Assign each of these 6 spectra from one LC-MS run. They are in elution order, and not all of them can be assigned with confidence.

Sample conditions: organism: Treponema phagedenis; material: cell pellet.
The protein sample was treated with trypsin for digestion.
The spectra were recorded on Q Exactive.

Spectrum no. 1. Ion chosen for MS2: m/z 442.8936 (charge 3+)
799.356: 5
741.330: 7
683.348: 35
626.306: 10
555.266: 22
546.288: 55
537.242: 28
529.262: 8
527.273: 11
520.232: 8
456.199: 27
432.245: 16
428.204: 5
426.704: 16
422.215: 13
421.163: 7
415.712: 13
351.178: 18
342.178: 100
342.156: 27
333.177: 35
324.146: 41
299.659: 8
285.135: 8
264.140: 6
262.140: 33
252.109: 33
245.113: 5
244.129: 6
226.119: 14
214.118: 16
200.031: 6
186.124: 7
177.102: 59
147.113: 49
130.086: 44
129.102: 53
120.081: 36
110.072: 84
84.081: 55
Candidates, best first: no confident match
Precursor neutral mass: 1325.659 Da

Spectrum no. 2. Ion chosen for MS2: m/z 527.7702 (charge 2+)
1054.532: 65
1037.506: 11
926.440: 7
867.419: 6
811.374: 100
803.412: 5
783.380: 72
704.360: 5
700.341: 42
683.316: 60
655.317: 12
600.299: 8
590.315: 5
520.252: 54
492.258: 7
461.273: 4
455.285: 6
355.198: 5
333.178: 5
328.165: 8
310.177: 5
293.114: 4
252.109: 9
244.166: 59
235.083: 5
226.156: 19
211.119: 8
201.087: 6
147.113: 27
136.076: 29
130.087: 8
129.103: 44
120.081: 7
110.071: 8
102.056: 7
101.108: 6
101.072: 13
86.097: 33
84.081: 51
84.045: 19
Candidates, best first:
- ARYEYQPK (confidence 0.99)
Modifications: none
Theoretical neutral mass: 1053.5243 Da
Matched intensity: 78%
Bonds covered: 4 of 7
Precursor neutral mass: 1053.526 Da
Assigned peaks:
147.11: y1
244.17: y2
520.25: b4
683.32: b5
811.37: b6
129.10: y1-H2O
130.09: y1-NH3
226.16: y2-H2O
355.20: y3-NH3
211.12: b2-NH3
492.26: a4
655.32: a5
783.38: a6
1054.53: prec
293.11: YE internal
84.05: E-H2O immonium
84.08: K-NH3 immonium
101.07: Q immonium
101.11: K immonium
102.06: E immonium
136.08: Y immonium
Likely co-fragmented peptide: KAAEEALYNEKGEK, 3+, precursor 527.27. Ions: y3 333.18, y4 461.27, y5 590.32, b6 600.30, y6 704.36, y7 867.42

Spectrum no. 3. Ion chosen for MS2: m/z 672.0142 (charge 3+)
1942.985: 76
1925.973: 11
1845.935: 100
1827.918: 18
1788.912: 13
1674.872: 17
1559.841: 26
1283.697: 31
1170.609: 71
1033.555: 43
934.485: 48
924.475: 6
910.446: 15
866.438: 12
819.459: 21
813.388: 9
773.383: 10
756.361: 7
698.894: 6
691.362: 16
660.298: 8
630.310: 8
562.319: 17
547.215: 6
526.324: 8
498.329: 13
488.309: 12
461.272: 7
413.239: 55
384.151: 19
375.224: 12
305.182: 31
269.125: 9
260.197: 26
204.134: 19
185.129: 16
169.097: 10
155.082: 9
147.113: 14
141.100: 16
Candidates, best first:
- APGNDYLLHVDKETGVTGK (confidence 0.99)
Modifications: none
Theoretical neutral mass: 2013.0167 Da
Matched intensity: 74%
Bonds covered: 17 of 18
Precursor neutral mass: 2013.021 Da
Assigned peaks:
147.11: y1
204.13: y2
305.18: y3
461.27: y5
562.32: y6
691.36: y7
819.46: y8
934.49: y9
1033.56: y10
1170.61: y11
1283.70: y12
698.89: y13²⁺
1559.84: y14
1674.87: y15
1788.91: y16
1845.94: y17
1942.99: y18
169.10: b2
1827.92: y17-H2O
1925.97: y18-NH3
155.08: PG internal
269.13: PGN internal
384.15: PGND internal
547.22: PGNDY internal
660.30: PGNDYL internal

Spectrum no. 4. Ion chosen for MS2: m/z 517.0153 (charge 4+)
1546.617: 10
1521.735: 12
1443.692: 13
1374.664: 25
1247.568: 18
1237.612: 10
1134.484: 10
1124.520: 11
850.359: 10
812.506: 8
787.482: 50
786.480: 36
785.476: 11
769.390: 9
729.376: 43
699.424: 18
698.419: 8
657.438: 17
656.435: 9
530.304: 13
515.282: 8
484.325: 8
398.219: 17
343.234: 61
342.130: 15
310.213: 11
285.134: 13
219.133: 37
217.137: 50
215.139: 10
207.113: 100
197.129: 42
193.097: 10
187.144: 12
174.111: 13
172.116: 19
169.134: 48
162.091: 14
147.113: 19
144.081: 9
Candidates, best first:
- SFPVIFHLEEHPEDLQK (confidence 0.90)
Modifications: none
Theoretical neutral mass: 2064.0316 Da
Matched intensity: 31%
Bonds covered: 6 of 16
Precursor neutral mass: 2064.032 Da
Assigned peaks:
147.11: y1
729.38: y6
1124.52: y9
1237.61: y10
1374.66: y11
1521.74: y12
207.11: a2
310.21: PVI internal
342.13: PED internal
398.22: IFH internal

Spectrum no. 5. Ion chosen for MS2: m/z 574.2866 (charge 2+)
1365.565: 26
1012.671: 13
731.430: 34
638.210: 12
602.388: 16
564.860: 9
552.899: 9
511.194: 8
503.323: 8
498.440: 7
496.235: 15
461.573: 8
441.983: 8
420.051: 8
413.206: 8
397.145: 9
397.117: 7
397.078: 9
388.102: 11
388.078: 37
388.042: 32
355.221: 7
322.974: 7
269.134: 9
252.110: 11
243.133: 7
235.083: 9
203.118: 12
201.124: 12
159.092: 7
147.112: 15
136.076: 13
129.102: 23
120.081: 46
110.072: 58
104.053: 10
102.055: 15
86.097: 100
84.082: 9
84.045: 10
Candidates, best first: unassigned
Precursor neutral mass: 1146.559 Da

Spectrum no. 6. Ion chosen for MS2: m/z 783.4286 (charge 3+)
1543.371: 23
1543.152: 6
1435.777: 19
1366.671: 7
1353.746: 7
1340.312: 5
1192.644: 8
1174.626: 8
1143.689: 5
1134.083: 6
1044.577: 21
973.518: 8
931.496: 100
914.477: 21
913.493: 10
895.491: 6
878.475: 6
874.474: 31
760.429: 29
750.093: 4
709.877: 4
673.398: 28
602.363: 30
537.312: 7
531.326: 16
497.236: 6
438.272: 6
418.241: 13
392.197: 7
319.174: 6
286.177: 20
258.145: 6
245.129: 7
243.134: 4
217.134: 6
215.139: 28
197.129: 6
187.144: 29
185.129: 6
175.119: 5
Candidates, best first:
- TIALGVGSDVPFFLGNSAAIVSGR (confidence 0.99)
Modifications: none
Theoretical neutral mass: 2347.2536 Da
Matched intensity: 81%
Bonds covered: 13 of 23
Precursor neutral mass: 2347.264 Da
Assigned peaks:
175.12: y1
319.17: y3
418.24: y4
531.33: y5
602.36: y6
673.40: y7
760.43: y8
874.47: y9
931.50: y10
1044.58: y11
1435.78: y14
215.14: b2
286.18: b3
913.49: b10
914.48: y10-NH3
1174.63: y12-NH3
709.88: y14-NH3²⁺
197.13: b2-H2O
438.27: b5-H2O
895.49: b10-H2O
187.14: a2
185.13: IA internal
217.13: PF-CO internal
245.13: PF internal
392.20: PFF internal